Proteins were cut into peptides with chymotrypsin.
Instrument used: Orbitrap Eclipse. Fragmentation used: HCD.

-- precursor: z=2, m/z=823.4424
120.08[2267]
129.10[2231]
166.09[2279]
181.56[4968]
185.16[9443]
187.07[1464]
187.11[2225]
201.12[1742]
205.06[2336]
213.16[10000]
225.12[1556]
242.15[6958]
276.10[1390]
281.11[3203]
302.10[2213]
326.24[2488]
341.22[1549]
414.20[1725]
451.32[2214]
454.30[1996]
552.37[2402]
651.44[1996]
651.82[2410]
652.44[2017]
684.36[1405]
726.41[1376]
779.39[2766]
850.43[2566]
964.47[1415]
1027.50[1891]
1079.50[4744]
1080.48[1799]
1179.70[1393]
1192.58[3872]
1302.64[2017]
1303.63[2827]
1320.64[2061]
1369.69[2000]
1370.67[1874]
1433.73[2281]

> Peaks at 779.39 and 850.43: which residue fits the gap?
gap=71.04; residue=alanine (A); residue mass=71.04

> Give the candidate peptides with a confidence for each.
LVLQIDNAKLAADDF - 90%

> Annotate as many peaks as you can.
{"213.16": "b2", "185.16": "a2", "242.15": "internal LQ", "1079.50": "y10", "1192.58": "y11", "281.11": "y2", "779.39": "y7", "850.43": "y8", "326.24": "b3", "651.82": "y12-H2O++", "1433.73": "y13", "166.09": "y1", "120.08": "imm F", "302.10": "internal ADD", "1320.64": "y12", "1302.64": "y12-H2O", "454.30": "b4", "414.20": "internal IDNA", "341.22": "internal VLQ", "187.07": "internal AD", "964.47": "y9", "1179.70": "b11"}

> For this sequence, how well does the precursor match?
The calculated m/z equals 823.4434; accordingly, the error equals -1.2 ppm.

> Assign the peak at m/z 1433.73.
m/z: 1433.73 | Ion: y13 | Description: the last 13 residues (LQIDNAKLAADDF), charge 1+

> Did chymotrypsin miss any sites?
Total missed: 3 (after L1, L3 and L10).